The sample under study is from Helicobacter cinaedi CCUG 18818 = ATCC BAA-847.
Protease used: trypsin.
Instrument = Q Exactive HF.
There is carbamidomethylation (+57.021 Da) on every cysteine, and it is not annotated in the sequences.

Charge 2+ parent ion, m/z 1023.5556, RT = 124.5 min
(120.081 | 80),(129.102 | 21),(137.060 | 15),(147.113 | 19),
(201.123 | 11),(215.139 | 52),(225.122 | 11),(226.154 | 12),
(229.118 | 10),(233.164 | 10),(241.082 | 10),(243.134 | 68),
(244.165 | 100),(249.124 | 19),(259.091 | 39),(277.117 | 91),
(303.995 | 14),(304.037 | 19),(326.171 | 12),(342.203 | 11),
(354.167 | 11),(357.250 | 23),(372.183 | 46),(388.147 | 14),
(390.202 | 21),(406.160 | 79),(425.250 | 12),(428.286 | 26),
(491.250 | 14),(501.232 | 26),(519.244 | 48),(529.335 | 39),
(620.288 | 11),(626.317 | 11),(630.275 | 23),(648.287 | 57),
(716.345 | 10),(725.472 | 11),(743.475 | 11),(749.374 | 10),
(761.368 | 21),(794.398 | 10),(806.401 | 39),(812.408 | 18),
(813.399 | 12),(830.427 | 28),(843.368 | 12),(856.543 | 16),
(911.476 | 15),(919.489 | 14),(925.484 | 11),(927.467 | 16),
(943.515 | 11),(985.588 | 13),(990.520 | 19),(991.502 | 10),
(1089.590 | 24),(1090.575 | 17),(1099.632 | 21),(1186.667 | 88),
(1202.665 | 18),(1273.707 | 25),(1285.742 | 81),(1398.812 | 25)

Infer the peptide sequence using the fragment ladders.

At charge 2+, a precursor m/z of 1023.5556 gives a neutral mass of 2045.097 Da.

The y ladder begins at 19.018 (water plus a proton) and is read from the C-terminus:
y1 147.113: +128.095 = K
y2 244.165: +97.052 = P
y3 357.250: +113.085 = L/I
y4 428.286: +71.036 = A
y5 529.335: +101.049 = T
y(n) 856.543: +327.208 = an unresolved gap
y(n) 985.588: +129.045 = E
y(n) 1099.632: +114.044 = N
y(n) 1186.667: +87.035 = S
y(n) 1285.742: +99.075 = V
y(n) 1398.812: +113.070 = L/I
The gap from the last y ion to the whole peptide (MH+) is 647.29, which corresponds to an unresolved gap

The b ions, taken from the N-terminus, build up from a proton (1.007):
b2 243.134: +242.127 = a gap that may be E + L/I, or K + N (this step gives no order)
b3 390.202: +147.068 = F
b4 519.244: +129.042 = E
b5 648.287: +129.043 = E
b6 761.368: +113.081 = L/I

The steps fix (242.127 Da)FEELVSNE(327.208 Da)TALPK, where a mass stands for residues that they leave open. L stands for leucine or isoleucine, which have the same mass.

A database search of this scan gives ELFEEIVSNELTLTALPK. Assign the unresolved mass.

242.127 = EL (calculated 242.127)
327.208 = LTL (calculated 327.216)
Whole peptide: calculated 2045.093 Da, measured 2045.097.

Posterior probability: 0.99
Fragment matches:
imm(F): 120.08
y1-H2O: 129.10
y1: 147.11
a2: 215.14
b2-H2O: 225.12
y2-H2O: 226.15
EE-H2O internal: 241.08
b2: 243.13
y2: 244.17
FE-CO internal: 249.12
EE internal: 259.09
FE internal: 277.12
EIV internal: 342.20
y3: 357.25
FEE-H2O internal: 388.15
b3: 390.20
FEE internal: 406.16
y4: 428.29
a4: 491.25
b4-H2O: 501.23
b4: 519.24
y5: 529.34
a5: 620.29
b5-H2O: 630.28
b5: 648.29
b6: 761.37
y8: 856.54
y9: 985.59
y10: 1099.63
y11: 1186.67
y12: 1285.74
y13: 1398.81